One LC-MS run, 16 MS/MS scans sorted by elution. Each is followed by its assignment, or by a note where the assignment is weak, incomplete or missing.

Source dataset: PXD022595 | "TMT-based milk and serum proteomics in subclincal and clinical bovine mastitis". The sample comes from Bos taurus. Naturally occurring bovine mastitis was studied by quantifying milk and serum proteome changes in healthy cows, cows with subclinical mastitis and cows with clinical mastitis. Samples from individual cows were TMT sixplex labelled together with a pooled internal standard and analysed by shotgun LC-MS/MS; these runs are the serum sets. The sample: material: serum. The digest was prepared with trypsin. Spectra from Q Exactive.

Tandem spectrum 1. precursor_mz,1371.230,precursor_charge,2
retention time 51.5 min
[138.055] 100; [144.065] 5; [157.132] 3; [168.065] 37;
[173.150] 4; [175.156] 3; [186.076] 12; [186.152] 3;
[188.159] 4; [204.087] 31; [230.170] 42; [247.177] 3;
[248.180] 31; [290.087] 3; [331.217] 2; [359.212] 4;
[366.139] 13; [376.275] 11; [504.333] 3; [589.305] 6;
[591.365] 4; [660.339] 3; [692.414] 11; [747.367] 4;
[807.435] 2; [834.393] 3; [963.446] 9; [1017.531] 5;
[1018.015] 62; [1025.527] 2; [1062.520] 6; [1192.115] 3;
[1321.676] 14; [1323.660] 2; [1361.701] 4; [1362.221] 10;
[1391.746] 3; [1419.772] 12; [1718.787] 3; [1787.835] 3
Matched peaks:
376.275,y1 +K(tmt)
504.333,y2 +Q
591.365,y3 +S
692.414,y4 +T
807.435,y5 +D
1321.676,y10
359.212,b1 +(tmt)-E
589.305,b3 +TE
660.339,b4 +A
747.367,b5 +S
963.446,b7 +SE
1062.520,b8 +V
1419.772,b9 +K(tmt)
331.217,a1
1362.221,precursor-NH3(2+)
230.170,cleaved tag
Candidates:
- (tmt)-ETEASSEVK(tmt)PTSTQDTSQK(tmt) isolated at M+1 (99%)

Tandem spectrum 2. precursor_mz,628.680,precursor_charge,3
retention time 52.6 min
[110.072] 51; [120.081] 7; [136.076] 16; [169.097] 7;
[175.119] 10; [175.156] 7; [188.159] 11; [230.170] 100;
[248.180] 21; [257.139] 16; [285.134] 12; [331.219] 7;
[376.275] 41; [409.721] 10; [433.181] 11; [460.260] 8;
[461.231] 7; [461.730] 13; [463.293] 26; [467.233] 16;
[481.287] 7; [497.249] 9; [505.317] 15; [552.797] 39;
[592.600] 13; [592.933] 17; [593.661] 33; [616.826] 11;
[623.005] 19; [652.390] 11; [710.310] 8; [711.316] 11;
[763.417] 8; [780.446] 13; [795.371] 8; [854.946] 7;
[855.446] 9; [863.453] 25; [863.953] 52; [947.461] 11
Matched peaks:
376.275,y1 +K(tmt)
505.317,y2 +E
652.390,y3 +F
780.446,y4 +Q
552.797,b5(2+)
616.826,b6(2+) +Q
763.417,y4-NH3
623.005,precursor-NH3(3+)
120.081,imm F
230.170,cleaved tag
Candidates:
- (tmt)-K(tmt)QNC(cam)DQFEK(tmt) (99%)

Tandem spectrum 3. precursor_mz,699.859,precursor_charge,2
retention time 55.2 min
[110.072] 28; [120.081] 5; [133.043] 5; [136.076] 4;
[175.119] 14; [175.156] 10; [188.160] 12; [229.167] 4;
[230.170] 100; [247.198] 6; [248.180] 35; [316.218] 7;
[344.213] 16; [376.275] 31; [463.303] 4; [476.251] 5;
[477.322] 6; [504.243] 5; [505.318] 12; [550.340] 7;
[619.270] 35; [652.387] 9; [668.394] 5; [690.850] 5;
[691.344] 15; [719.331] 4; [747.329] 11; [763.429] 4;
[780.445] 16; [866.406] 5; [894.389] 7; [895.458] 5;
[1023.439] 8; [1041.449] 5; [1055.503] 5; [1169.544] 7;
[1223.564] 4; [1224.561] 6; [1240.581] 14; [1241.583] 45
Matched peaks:
376.275,y1 +K(tmt)
505.318,y2 +E
652.387,y3 +F
780.445,y4 +Q
1055.503,y6 +C(cam)D
344.213,b1 +(tmt)-N
504.243,b2 +C(cam)
619.270,b3 +D
747.329,b4 +Q
894.389,b5 +F
1023.439,b6 +E
316.218,a1
476.251,a2
719.331,a4
866.406,a5
690.850,precursor-H2O(2+)
691.344,precursor-NH3(2+)
120.081,imm F
133.043,imm C(cam)
230.170,cleaved tag
Candidates:
- (tmt)-NC(cam)DQFEK(tmt) (99%)

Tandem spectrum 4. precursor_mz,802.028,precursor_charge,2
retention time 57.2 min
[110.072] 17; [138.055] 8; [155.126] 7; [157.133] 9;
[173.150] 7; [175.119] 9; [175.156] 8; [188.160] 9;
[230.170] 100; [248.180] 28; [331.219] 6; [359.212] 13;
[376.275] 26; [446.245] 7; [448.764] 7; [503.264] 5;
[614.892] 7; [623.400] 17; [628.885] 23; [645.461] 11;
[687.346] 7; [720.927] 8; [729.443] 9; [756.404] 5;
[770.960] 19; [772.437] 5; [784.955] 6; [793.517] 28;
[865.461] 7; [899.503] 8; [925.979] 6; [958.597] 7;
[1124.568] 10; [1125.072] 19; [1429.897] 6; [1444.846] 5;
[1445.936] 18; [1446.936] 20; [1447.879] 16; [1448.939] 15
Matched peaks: none made
Candidates: not identified

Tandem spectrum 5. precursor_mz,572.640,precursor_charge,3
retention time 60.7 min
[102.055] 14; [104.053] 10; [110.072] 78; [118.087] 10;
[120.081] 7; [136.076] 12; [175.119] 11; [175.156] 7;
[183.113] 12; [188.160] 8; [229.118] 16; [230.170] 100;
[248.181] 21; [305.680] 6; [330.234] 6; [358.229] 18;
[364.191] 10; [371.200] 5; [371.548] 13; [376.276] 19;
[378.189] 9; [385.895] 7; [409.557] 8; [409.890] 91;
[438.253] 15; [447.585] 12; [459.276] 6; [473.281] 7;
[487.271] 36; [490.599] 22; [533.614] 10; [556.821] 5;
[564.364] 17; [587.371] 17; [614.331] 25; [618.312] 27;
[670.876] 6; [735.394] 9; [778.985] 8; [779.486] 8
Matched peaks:
118.087,y1 +V
358.229,b1 +(tmt)-Q
487.271,b2 +E
618.312,b3 +M
378.189,b4(2+) +H
556.821,b5(2+) +K(tmt)
614.331,b6(2+) +D
670.876,b7(2+) +L
735.394,b8(2+) +E
229.118,y2-H2O
330.234,a1
459.276,a2
102.055,imm E
104.053,imm M
110.072,imm H
230.170,cleaved tag
Candidates:
- (tmt)-QEMHK(tmt)DLEEV (99%)

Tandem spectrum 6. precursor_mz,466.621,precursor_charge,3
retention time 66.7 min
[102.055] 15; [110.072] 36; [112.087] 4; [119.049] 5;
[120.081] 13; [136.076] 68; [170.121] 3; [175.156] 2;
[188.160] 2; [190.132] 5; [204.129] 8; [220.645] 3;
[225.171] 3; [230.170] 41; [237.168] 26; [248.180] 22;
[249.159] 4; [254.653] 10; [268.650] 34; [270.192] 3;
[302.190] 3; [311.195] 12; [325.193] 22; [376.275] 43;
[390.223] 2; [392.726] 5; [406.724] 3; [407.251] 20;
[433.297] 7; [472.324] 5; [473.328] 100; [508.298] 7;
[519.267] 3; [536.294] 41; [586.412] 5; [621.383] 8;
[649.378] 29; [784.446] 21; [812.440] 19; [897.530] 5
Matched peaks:
376.275,y1 +K(tmt)
473.328,y2 +P
237.168,y2(2+)
586.412,y3 +L
270.192,b2 +RI
407.251,b3 +H
204.129,b3(2+)
536.294,b4 +E
268.650,b4(2+)
649.378,b5 +L
325.193,b5(2+)
812.440,b6 +Y
406.724,b6(2+)
390.223,b3-NH3
519.267,b4-NH3
508.298,a4
621.383,a5
784.446,a6
102.055,imm E
110.072,imm H
112.087,imm R-NH3
136.076,imm Y
230.170,cleaved tag
Candidates:
- RIHELYLPK(tmt) (99%)

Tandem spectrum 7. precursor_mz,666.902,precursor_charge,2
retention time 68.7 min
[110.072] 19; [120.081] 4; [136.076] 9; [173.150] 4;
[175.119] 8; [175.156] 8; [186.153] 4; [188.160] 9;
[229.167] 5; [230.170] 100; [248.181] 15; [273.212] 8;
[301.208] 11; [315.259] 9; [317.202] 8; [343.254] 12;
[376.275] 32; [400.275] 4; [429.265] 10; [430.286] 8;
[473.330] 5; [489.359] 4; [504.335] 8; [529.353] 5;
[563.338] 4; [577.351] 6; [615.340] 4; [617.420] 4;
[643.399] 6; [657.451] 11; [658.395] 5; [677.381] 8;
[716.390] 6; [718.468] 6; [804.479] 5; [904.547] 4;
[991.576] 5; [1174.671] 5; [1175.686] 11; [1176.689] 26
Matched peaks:
376.275,y1 +K(tmt)
504.335,y2 +Q
617.420,y3 +I
718.468,y4 +T
904.547,y5 +W
301.208,b1 +(tmt)-A
429.265,b2 +Q
716.390,b4 +WT
273.212,a1
658.395,precursor-NH3(2+)
230.170,cleaved tag
Candidates:
- (tmt)-AQWTIQK(tmt) (99%)

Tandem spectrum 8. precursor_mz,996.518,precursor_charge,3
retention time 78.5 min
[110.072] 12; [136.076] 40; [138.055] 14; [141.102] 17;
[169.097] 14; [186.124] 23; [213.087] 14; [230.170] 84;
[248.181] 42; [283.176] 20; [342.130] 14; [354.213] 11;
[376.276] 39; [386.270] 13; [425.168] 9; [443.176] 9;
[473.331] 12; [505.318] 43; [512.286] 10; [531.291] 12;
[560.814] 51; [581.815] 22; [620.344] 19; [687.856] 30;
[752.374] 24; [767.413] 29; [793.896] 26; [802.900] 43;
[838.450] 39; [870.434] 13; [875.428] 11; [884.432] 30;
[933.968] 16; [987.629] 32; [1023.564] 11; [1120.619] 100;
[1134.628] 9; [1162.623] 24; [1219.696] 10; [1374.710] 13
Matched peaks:
1120.619,y10
560.814,y10(2+)
870.434,y15(2+)
136.076,imm Y
230.170,cleaved tag
Candidates:
- (tmt)-TYEPGEQIVFSC(cam)QPGYVSRGGIRR isolated at M+2 (40%)

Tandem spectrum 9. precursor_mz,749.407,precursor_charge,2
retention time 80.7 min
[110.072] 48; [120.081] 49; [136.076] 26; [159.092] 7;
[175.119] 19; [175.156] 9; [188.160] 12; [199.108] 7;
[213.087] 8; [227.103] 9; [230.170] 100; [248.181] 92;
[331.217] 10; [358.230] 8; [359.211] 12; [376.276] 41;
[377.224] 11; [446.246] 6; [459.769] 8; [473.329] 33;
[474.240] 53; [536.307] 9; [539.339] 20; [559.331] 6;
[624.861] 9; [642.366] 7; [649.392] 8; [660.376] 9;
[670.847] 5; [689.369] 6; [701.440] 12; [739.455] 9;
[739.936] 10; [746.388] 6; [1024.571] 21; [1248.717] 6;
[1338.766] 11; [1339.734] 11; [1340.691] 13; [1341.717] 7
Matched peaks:
376.276,y1 +K(tmt)
536.307,y2 +C(cam)
649.392,y3 +L
1024.571,y6 +FEV
359.211,b1 +(tmt)-E
474.240,b2 +N(deam)
331.217,a1
446.246,a2
120.081,imm F
230.170,cleaved tag
Candidates:
- (tmt)-EN(deam)FEVLC(cam)K(tmt) (99%)

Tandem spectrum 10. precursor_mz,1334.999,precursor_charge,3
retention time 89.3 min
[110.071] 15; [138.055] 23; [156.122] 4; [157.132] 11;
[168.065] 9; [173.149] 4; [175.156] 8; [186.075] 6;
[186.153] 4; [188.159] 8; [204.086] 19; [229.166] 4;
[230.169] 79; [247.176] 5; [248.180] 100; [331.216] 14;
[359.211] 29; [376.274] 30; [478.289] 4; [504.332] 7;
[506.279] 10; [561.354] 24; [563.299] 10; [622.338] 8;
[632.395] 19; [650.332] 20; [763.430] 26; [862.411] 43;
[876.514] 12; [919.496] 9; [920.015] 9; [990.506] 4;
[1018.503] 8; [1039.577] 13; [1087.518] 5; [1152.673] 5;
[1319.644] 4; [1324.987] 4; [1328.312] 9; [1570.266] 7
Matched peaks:
376.274,y1 +K(tmt)
504.332,y2 +Q
561.354,y3 +G
632.395,y4 +A
763.430,y5 +M
876.514,y6 +I
1039.577,y7 +Y
359.211,b1 +(tmt)-E
506.279,b2 +F
563.299,b3 +G
650.332,b4 +S
862.411,b6 +PD
1018.503,b7 +R
331.216,a1
478.289,a2
622.338,a4
110.071,imm H
230.169,cleaved tag
Candidates:
- (tmt)-EFGSPDRVC(cam)LHSVDAAFTC(cam)P(ox)GSSQLYIMAGQK(tmt) (40%)

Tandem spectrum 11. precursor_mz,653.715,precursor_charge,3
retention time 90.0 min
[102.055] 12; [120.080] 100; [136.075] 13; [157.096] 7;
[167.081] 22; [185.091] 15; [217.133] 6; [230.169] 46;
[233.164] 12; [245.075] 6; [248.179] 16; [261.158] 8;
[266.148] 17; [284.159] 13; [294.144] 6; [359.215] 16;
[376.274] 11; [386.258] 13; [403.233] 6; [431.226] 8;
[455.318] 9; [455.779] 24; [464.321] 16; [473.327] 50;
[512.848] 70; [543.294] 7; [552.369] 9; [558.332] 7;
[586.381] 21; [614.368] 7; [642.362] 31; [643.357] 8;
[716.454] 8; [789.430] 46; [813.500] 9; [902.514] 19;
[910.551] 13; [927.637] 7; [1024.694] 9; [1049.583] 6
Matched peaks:
376.274,y1 +K(tmt)
473.327,y2 +P
642.362,b10(2+)
455.318,y2-H2O
102.055,imm E
230.169,cleaved tag
Candidates:
- (tmt)-AETITRSPTPTTPK(tmt) isolated at M+1 (55%)

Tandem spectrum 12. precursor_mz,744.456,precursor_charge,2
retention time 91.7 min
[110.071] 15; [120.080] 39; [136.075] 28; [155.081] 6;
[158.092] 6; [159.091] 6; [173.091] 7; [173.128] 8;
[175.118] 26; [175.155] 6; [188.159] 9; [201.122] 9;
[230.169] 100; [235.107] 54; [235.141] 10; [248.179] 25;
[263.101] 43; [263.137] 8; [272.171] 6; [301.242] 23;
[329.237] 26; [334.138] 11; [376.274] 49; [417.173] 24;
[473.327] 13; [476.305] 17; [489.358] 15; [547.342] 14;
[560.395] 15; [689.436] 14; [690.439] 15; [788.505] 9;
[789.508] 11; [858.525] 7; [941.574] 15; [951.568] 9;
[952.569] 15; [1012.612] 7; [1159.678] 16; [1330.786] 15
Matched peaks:
175.118,y1 +R
941.574,y9
1012.612,y10 +A
1159.678,y11 +F
329.237,b1 +(tmt)-V
476.305,b2 +F
547.342,b3 +A
858.525,b6 +PTL
158.092,y1-NH3
301.242,a1
120.080,imm F
230.169,cleaved tag
Candidates:
- (tmt)-VFAPTLLTVAAR (80%)

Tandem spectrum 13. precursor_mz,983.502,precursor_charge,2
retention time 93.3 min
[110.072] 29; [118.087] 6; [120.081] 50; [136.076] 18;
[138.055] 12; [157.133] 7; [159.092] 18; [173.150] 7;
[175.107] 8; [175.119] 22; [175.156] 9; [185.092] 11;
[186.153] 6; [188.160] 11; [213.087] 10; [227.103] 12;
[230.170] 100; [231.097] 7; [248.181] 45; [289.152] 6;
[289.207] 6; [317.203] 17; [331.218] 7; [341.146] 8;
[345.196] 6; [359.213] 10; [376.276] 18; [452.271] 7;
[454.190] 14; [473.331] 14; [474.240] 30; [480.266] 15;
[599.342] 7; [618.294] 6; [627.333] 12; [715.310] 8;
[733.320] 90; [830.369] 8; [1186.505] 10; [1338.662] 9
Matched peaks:
175.119,y1 +R
1338.662,y10
317.203,b1 +(tmt)-S
480.266,b2 +Y
627.333,b3 +F
289.207,a1
452.271,a2
599.342,a3
110.072,imm H
120.081,imm F
136.076,imm Y
159.092,imm W
230.170,cleaved tag
Candidates:
- (tmt)-SYFPESWLWEVHR isolated at M+1 (45%)

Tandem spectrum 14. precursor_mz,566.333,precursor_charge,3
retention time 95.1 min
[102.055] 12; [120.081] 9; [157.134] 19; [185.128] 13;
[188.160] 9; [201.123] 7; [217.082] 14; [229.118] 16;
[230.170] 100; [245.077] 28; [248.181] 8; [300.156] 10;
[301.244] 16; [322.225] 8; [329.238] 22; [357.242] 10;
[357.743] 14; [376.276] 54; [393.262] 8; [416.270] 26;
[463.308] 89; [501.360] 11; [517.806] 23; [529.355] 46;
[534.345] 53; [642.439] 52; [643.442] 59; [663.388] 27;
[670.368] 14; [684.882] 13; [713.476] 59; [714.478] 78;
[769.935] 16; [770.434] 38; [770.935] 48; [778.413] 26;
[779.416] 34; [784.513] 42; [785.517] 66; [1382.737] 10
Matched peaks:
376.276,y1 +K(tmt)
463.308,y2 +S
534.345,y3 +A
663.388,y4 +E
684.882,y11(2+)
329.238,b1 +(tmt)-V
416.270,b2 +S
529.355,b3 +I
642.439,b4 +L
713.476,b5 +A
784.513,b6 +A
301.244,a1
501.360,a3
157.134,internal LA-CO
185.128,internal LA
201.123,internal SI
102.055,imm E
230.170,cleaved tag
Candidates:
- (tmt)-VSILAAIDEASK(tmt) with a sodium ion in place of a proton (+21.982 Da); the site is not settled (90%)

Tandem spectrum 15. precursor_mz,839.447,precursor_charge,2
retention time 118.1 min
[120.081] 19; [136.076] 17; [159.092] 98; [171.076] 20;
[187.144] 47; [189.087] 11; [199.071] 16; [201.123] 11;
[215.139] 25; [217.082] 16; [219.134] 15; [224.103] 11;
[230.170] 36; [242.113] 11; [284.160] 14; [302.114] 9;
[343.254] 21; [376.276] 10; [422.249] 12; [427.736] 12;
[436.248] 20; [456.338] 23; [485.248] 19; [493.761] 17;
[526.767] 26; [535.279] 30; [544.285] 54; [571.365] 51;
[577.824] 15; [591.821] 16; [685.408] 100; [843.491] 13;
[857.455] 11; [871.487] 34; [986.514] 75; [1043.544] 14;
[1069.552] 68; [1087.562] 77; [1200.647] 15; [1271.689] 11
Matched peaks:
219.134,y2 +LS
343.254,b1 +(tmt)-L
456.338,b2 +L
571.365,b3 +D
685.408,b4 +N
871.487,b5 +W
986.514,b6 +D
1087.562,b7 +T
1200.647,b8 +L
1271.689,b9 +A
201.123,y2-H2O
1069.552,b7-H2O
843.491,a5
171.076,internal ST-H2O
187.144,internal TL-CO
189.087,internal ST
199.071,internal DT-H2O
215.139,internal TL
217.082,internal DT
302.114,internal WD
159.092,imm W
230.170,cleaved tag
Candidates:
- (tmt)-LLDNWDTLASTLS (99%)

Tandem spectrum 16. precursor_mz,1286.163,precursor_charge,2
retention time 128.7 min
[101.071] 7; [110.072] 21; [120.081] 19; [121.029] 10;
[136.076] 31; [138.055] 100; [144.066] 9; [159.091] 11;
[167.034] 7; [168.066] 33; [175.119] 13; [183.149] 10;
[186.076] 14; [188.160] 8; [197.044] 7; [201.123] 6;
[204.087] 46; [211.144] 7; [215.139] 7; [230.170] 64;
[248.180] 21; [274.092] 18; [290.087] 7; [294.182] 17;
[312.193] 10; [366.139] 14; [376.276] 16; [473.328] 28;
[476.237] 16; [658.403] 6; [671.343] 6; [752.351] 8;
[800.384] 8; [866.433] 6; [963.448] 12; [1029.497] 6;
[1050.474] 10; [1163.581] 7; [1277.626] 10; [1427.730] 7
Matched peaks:
671.343,b3 +(tmt)-FMY
800.384,b4 +E
963.448,b5 +Y
1050.474,b6 +S
1163.581,b7 +I
1277.626,b8 +N
101.071,imm Q
120.081,imm F
136.076,imm Y
230.170,cleaved tag
Candidates:
- (tmt)-FMYEYSINYGQAPLTLLVGY (65%)